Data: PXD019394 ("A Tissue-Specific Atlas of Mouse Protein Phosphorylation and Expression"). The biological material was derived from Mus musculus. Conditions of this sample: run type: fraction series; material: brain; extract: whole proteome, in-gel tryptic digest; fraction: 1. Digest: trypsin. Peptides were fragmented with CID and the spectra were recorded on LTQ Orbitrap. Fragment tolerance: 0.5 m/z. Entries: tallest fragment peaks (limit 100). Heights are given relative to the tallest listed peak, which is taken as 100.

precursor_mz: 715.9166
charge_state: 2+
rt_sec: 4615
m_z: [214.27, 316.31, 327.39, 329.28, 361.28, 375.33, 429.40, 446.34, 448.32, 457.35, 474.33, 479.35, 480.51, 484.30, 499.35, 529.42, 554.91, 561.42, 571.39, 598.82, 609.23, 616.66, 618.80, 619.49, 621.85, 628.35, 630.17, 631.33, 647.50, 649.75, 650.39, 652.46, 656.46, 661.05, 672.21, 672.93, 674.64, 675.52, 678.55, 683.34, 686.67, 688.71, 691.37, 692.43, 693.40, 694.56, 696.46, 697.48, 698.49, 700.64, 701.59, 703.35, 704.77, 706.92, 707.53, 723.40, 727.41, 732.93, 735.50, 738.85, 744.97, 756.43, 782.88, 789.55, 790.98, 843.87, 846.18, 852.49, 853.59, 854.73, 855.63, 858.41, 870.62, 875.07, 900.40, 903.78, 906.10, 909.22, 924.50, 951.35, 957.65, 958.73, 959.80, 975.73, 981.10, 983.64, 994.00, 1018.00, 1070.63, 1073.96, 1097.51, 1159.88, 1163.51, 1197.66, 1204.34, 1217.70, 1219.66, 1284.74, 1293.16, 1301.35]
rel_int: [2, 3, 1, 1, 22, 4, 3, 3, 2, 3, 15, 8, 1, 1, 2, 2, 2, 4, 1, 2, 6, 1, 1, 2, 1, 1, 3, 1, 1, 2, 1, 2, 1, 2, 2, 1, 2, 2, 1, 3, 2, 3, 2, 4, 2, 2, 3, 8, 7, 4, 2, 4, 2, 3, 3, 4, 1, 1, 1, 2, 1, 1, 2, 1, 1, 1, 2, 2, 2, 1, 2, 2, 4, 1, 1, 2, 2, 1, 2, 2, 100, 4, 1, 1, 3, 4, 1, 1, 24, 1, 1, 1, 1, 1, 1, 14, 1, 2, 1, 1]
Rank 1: VNFLPE(cam)IITLSK
Conf.: 0.70
Other contenders: other [0.30]
Measured neutral mass: 1429.819 Da
Fragment annotation: b3 at 361.28 | a4 at 446.34 | b4-NH3 at 457.35 | b4 at 474.33 | y8++ at 479.35 | y5 at 561.42 | b7-H2O at 852.49 | b7 at 870.62 | y8 at 957.65 | y8 iso1 at 958.73 | b8 at 983.64 | y9 at 1070.63 | y10 at 1217.70